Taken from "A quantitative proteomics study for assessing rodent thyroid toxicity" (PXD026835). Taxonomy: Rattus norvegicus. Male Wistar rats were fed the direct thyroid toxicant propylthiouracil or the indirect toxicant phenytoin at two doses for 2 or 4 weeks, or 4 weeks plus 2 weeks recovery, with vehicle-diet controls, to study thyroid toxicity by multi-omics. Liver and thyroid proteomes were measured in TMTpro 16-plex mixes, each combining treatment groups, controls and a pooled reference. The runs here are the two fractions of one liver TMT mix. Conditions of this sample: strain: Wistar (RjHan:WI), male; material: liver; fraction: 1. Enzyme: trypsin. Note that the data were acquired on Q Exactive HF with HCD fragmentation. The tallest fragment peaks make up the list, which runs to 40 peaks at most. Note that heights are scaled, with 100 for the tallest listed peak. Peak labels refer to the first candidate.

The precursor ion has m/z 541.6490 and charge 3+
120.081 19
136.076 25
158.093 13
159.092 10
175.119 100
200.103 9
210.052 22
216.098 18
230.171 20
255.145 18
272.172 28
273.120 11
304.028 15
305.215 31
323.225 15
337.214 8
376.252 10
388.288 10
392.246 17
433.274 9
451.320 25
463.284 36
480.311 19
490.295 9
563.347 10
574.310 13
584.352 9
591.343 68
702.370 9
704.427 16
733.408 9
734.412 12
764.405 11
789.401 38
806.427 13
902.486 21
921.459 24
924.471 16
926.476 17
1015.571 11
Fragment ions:
136.076,Imm-Y
158.093,y1-NH3
175.119,y1
200.103,int. AQ
216.098,int. SQ
255.145,y2-NH3
272.172,y2
305.215,tag ion
392.246,b1
463.284,b2
563.347,a3
574.310,b3-NH3
591.343,b3
702.370,y5-NH3
704.427,b4
789.401,y6-NH3
806.427,y6
902.486,y7-NH3
1015.571,b7-NH3
Interpretation: (+304.21)-SAQLLSQYRPR 0.99
PTMs: a TMTpro tag on the N-terminus
Chemical formula: C65[13C]7H120N20[15N]2O20
Calculated mass: 1621.9225 Da
Explained intensity: 62%
Measured neutral mass: 1621.925 Da